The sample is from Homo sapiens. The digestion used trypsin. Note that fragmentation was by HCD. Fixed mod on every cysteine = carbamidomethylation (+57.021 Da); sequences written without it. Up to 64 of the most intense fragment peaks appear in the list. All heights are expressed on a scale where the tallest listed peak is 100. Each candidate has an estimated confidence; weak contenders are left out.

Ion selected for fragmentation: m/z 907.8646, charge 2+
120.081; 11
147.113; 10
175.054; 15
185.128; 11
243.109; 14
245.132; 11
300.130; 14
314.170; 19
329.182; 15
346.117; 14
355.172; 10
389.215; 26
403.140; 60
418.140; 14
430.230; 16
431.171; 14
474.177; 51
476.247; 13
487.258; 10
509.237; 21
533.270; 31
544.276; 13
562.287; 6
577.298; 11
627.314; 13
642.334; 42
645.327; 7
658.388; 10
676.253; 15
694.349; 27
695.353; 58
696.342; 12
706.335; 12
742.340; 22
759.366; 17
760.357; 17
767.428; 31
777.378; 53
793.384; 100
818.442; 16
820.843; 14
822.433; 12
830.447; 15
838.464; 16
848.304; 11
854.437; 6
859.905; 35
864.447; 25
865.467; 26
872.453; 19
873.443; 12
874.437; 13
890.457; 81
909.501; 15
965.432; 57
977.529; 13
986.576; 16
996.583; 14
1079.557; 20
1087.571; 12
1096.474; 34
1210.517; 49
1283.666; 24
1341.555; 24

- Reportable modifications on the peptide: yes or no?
  Yes. Present: carbamylation on the N-terminus.

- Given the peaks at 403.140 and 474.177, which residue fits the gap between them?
  Taking the difference yields 71.037, in agreement with alanine (A), residue mass 71.037.

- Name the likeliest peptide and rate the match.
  {"[Carbamyl]-MGGGGAMNMGDPYGSGGQK": "99%"}

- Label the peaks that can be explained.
  y1 = 147.113, b1 = 175.054, int. GGQ = 243.109, b4 = 346.117, y4 = 389.215, b5 = 403.140, int. NMGD = 418.140, b6 = 474.177, y5 = 476.247, y6 = 533.270, y8 = 793.384, y18++ = 820.843, y10 = 965.432, y11 = 1096.474, y12 = 1210.517, y13 = 1341.555